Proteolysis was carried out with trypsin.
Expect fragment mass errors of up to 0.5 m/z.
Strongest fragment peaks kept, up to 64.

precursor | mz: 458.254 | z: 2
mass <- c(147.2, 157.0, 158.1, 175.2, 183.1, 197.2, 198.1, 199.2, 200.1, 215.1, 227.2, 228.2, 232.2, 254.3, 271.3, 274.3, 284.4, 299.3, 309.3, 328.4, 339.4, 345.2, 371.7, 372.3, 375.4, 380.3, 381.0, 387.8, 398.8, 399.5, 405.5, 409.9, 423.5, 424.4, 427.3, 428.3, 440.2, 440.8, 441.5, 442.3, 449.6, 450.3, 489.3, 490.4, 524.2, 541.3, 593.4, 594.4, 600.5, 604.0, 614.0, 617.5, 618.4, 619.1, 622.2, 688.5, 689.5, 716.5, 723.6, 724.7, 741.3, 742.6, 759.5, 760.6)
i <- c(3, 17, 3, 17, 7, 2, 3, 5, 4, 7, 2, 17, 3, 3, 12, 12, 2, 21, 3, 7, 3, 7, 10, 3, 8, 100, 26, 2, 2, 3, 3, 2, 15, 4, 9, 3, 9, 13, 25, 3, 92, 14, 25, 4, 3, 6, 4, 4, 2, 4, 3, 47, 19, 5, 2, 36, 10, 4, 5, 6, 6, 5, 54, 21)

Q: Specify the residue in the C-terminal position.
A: Residue: arginine (R).

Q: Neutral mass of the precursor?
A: Computed: 914.493 Da. Method: (m/z − 1.00728) × 2.

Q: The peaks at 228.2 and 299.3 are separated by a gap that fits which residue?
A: The peaks are 71.1 apart, matching alanine (A) with residue mass 71.0.

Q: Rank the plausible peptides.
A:
- GVAAQNTVR (confidence 0.99)

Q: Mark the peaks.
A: {"175.2": "y1", "228.2": "b3", "271.3": "a4", "274.3": "y2", "299.3": "b4", "375.4": "y3", "380.3": "y7^2", "427.3": "b5", "428.3": "b5 M+1", "449.6": "precursor-18^2", "489.3": "y4", "490.4": "y4 M+1", "541.3": "b6", "600.5": "y5-17", "617.5": "y5", "618.4": "y5 M+1", "688.5": "y6", "689.5": "y6 M+1", "759.5": "y7", "760.6": "y7 M+1"}

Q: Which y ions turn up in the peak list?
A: y1, y2, y3, y4, y5, y6 and y7.